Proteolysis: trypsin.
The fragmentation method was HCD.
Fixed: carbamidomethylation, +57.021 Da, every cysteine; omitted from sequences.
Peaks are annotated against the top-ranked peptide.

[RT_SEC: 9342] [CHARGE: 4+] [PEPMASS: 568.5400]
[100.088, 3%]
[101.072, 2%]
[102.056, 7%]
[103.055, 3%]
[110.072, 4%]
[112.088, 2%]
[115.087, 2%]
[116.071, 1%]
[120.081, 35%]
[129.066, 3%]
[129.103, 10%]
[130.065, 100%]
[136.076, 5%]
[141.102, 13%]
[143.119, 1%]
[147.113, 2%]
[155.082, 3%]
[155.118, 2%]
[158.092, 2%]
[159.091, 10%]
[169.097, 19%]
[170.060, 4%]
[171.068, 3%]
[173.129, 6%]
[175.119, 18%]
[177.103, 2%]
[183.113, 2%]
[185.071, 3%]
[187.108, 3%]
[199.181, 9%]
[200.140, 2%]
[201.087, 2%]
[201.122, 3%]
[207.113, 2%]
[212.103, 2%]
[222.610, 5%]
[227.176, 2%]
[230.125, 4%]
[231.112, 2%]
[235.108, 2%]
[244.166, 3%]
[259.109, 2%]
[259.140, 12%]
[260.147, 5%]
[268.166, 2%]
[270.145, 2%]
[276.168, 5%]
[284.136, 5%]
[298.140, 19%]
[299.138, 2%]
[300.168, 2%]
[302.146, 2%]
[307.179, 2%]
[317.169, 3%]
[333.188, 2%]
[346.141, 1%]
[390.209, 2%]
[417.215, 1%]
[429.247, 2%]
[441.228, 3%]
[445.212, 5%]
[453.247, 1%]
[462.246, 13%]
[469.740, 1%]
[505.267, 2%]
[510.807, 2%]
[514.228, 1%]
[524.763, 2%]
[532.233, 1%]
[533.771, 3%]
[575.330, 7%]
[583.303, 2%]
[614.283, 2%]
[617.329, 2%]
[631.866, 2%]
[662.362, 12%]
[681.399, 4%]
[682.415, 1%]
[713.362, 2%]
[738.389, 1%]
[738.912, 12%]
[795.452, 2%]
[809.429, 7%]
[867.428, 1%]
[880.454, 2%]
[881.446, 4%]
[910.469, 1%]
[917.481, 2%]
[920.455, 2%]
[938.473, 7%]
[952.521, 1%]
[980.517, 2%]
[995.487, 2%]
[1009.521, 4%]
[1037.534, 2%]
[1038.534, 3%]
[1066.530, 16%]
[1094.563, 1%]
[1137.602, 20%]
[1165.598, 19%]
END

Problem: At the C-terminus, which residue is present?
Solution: Arginine (R).

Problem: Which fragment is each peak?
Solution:
m/z 101.072: a2
m/z 102.056: imm. E
m/z 112.088: imm. R-NH3
m/z 120.081: imm. F
m/z 129.066: b2
m/z 158.092: a3
m/z 159.091: imm. W
m/z 175.119: y1
m/z 212.103: int(GGP)
m/z 259.140: y2-NH3
m/z 268.166: int(PGL)
m/z 276.168: y2
m/z 298.140: int(PAE)
m/z 445.212: int(PAEF)
m/z 453.247: b6
m/z 462.246: y3
m/z 469.740: b10++
m/z 524.763: b12-H2O++
m/z 533.771: b12++
m/z 575.330: y4
m/z 583.303: b13++
m/z 662.362: y5
m/z 738.389: b8
m/z 809.429: b9
m/z 920.455: b10-H2O
m/z 938.473: b10
m/z 1038.534: a12
m/z 1066.530: b12
m/z 1137.602: a13
m/z 1165.598: b13

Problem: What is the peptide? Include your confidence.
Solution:
1) AGGPGLERAEAGVPAEFSIWTR (fairly high, 90%)

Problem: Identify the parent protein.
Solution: Filamin-A (FLNA, P21333), residues 2243 to 2264.

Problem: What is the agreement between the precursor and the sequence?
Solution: Referenced to the computed m/z of 568.5434, the error is -5.9 ppm.